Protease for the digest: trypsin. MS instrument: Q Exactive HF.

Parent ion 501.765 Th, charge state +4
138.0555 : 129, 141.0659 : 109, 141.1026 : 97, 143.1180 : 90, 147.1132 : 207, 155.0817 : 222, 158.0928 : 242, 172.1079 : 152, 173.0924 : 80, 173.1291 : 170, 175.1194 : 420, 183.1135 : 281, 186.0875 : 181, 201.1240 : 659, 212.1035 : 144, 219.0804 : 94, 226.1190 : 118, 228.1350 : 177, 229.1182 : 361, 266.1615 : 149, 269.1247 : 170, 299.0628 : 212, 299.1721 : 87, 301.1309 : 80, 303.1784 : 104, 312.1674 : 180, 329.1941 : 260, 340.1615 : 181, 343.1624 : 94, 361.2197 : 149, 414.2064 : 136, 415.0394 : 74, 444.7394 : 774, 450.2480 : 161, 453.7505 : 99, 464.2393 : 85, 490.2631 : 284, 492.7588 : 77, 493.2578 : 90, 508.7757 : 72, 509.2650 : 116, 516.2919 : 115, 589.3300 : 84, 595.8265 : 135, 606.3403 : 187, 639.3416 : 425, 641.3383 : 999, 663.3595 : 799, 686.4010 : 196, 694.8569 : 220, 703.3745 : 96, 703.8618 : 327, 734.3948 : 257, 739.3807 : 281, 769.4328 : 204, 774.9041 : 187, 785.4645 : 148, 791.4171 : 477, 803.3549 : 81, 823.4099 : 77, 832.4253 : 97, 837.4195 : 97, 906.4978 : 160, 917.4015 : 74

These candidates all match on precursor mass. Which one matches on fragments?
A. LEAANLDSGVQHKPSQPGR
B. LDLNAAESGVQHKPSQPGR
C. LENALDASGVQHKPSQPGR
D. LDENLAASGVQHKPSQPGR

Final answer: B, LDLNAAESGVQHKPSQPGR. b and y ions matched: 8 for A, 13 for B, 9 for C and 10 for D.

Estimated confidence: firm, 99%
Assignments: y1 = 175.1194, y3 = 329.1941, y6 = 641.3383, y7 = 769.4328, y8 = 906.4978, y8(2+) = 453.7505, y11(2+) = 595.8265, y12(2+) = 639.3416, y13(2+) = 703.8618, y14(2+) = 739.3807, y14(3+) = 493.2578, y15(2+) = 774.9041, b2 = 229.1182, y1-NH3 = 158.0928, y3-NH3 = 312.1674, y9-H2O(2+) = 508.7757, y13-H2O(2+) = 694.8569, y16-NH3(2+) = 823.4099, a2 = 201.1240, internal PG = 155.0817, internal NA = 186.0875, internal QP = 226.1190, internal LN = 228.1350, internal HK = 266.1615, internal LNA = 299.1721, internal DLN = 343.1624, internal HKPS = 450.2480